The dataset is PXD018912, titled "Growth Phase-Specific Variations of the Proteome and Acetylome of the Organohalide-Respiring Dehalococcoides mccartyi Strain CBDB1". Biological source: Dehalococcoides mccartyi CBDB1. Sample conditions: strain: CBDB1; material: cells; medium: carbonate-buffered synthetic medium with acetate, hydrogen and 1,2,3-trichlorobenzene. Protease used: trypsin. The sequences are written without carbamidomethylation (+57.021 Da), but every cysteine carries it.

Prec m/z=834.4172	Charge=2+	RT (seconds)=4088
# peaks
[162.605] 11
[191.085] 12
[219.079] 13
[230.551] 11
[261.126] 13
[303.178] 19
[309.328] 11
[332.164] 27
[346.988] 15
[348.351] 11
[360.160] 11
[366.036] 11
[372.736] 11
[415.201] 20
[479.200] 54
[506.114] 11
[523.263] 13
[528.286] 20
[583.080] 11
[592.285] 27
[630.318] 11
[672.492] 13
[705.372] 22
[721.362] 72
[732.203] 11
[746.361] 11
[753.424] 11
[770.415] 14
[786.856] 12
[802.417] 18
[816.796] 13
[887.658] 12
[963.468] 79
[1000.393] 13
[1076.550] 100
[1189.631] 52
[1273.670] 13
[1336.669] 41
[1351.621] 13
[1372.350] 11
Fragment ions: a2 = 191.09; b2 = 219.08; int(LM[+15.9949]) = 261.13; y3 = 303.18; b3 = 332.16; b4-CH4SO = 415.20; b4 = 479.20; y5 = 523.26; b5-CH4SO = 528.29; b5 = 592.29; b6 = 705.37; y7 = 721.36; prec-CH4SO^2 = 802.42; y9 = 963.47; y10 = 1076.55; y11 = 1189.63; y12 = 1336.67
Best match: M[+15.9949]ALM[+15.9949]ILQNPTGYGAR (0.99)
Modified residues: oxidation on M1 and oxidation on M4 | Precursor mass error: +1.6 ppm | Intensity explained: 69% | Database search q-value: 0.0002 | Protein: Branched-chain amino acid ABC transporter,periplasmic amino acid-binding protein (cbdbA897, A0A916KMI2) | Protein positions: 190-204 | Protein's organism: Dehalococcoides mccartyi | Precursor neutral mass: 1666.820 Da | Order not shown by the fragments: M1-A2, Q7-N8, P9-T10, G11-Y12, G13-R15